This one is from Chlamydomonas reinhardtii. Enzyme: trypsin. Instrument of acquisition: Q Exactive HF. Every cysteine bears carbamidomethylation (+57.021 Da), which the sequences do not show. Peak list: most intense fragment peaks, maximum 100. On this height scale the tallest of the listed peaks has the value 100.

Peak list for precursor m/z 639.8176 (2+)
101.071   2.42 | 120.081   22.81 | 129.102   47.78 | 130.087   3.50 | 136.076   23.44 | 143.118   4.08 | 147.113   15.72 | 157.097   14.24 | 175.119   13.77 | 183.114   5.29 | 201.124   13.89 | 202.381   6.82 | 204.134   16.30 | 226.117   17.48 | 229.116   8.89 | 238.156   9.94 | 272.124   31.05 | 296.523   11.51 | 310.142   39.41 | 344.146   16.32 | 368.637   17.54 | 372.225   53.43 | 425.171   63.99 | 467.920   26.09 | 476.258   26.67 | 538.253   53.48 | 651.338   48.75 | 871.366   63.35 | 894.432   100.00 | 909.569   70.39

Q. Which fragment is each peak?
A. imm Q at 101.07, a2 at 129.10, y1-17 at 130.09, y1 at 147.11, b2 at 157.10, int DL-28 at 201.12, int DL at 229.12, b3 at 272.12, y2 at 310.14, int DLD at 344.15, y3 at 425.17, y4 at 538.25, y5 at 651.34, y7 at 894.43

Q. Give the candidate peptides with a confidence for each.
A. GVDLDQLLDM(+31.99)K (90%)